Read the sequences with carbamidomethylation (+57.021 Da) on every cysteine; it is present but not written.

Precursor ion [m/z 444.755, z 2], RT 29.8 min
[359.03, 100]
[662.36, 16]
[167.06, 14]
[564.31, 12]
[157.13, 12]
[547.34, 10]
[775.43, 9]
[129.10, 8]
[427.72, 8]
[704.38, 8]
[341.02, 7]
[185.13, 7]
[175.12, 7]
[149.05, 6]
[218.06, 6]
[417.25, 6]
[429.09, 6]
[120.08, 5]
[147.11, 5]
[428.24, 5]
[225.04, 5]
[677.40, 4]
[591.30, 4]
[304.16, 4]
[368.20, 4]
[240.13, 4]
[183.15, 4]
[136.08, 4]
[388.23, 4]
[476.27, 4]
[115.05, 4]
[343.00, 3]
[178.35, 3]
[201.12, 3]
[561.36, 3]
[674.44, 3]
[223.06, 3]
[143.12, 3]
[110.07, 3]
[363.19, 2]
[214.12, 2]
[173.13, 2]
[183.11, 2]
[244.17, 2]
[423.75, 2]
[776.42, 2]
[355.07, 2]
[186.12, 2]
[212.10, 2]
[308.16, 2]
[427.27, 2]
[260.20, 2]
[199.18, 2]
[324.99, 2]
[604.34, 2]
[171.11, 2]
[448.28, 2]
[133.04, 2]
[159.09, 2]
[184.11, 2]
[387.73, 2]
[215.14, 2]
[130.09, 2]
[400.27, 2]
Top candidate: LAIDLSEK, probability 90%
Formula: C39H69N9O14
Intensity explained: 14%
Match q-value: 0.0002
Observed mass: 887.495 Da
Peak identities: y1-H2O 129.10, y1-NH3 130.09, y1 147.11, a2 157.13, b2 185.13, y3 363.19, y4 476.27, y5 591.30, y6 704.38

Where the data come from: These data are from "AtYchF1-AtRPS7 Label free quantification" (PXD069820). Sample from Arabidopsis thaliana. The sample: material: whole seedlings; time: 11 days old. Enzyme used for proteolysis: trypsin. Instrument = Orbitrap Fusion Lumos; fragmentation = HCD.